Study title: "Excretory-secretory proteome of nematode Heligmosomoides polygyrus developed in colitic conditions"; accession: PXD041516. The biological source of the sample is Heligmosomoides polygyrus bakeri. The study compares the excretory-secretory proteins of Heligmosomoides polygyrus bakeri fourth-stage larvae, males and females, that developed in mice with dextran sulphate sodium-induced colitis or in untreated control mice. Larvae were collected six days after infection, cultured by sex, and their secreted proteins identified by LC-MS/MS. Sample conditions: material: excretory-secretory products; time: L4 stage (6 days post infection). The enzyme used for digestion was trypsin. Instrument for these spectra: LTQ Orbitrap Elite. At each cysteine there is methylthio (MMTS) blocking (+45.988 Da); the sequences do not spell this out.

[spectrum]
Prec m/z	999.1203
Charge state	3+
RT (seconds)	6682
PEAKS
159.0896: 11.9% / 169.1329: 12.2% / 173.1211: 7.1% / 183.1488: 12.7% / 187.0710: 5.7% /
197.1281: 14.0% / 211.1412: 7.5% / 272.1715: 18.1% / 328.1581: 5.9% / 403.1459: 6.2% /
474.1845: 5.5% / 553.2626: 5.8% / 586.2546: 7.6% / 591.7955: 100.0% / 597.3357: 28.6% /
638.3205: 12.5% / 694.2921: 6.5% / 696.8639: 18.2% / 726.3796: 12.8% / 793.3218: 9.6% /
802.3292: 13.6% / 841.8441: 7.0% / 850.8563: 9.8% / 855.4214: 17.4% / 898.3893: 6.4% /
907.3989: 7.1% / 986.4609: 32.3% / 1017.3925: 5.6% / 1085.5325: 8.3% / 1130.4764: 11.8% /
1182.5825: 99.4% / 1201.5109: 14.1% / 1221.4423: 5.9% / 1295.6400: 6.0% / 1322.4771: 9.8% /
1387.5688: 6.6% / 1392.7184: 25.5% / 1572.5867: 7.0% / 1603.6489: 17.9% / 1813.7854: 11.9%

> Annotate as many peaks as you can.
  159.0896 imm. W
  169.1329 int. PV-CO
  187.0710 int. GE
  197.1281 int. PV
  272.1715 y2
  403.1459 int. GETD
  474.1845 int. DDKD
  586.2546 int. PVMEE
  591.7955 y10^2
  597.3357 y5
  694.2921 b13^2
  696.8639 y12^2
  726.3796 y6
  793.3218 b15-H2O^2
  802.3292 b15^2
  841.8441 b16-H2O^2
  850.8563 b16^2
  855.4214 y7
  898.3893 b17-H2O^2
  907.3989 b17^2
  986.4609 y8
  1017.3925 b9
  1085.5325 y9
  1130.4764 b10
  1182.5825 y10
  1201.5109 b11
  1387.5688 b13
  1392.7184 y12
  1603.6489 b15
  1813.7854 b17

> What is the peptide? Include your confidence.
GNWGDDKDELAGETDPLPVMEEPEVPR [90%]

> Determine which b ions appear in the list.
b9, b10, b11, b13, b15, b16 and b17.

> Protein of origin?
HABP4_PAI-RBP1 domain-containing protein (A0A183FR14), residues 109 to 135; it is shared, with other genes numbering 1.

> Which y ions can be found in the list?
y2, y5, y6, y7, y8, y9, y10 and y12.